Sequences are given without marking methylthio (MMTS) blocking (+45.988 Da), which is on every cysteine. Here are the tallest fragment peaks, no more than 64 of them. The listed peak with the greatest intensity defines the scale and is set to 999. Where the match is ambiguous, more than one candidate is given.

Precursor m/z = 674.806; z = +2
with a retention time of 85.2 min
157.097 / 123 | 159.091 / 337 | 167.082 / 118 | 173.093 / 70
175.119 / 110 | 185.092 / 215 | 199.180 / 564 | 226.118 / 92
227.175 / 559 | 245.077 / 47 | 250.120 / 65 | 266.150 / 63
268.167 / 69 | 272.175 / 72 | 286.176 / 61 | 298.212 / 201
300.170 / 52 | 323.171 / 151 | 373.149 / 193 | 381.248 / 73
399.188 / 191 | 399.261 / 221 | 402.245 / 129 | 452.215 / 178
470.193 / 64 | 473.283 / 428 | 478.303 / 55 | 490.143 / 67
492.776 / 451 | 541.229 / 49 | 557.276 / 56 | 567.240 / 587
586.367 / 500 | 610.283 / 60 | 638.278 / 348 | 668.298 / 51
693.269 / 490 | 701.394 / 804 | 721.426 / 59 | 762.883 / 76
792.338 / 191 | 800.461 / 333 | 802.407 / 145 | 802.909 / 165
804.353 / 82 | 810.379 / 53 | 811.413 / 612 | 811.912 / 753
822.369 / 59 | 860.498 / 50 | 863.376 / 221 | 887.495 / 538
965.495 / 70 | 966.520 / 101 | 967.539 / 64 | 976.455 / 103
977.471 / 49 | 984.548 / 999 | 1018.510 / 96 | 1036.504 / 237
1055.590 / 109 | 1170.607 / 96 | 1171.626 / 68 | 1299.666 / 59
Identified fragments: 693.269 y6, 792.338 y7, 863.376 y8, 976.455 y9, 373.149 b3, 557.276 b5, 159.091 immonium W
Suggested sequence: GEWLAVPCQDGK - 90%
Modified residues: only the fixed ones; Formula: C58H89N15O18S2; Monoisotopic mass: 1347.5951 Da; Bonds covered: 4 of 11; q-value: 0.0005; Measured neutral mass: 1347.597 Da; Residues the ladder does not order: G1-W3, P7-K12

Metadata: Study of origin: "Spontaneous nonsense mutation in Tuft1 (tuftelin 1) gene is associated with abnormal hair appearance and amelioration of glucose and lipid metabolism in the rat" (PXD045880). The sample is from Rattus norvegicus. Sample details: strain: BXH6 recombinant inbred; material: liver; genotype: Tuft1 nonsense mutant. The protease used was trypsin. How were the spectra acquired? On Orbitrap Exploris 480, using HCD.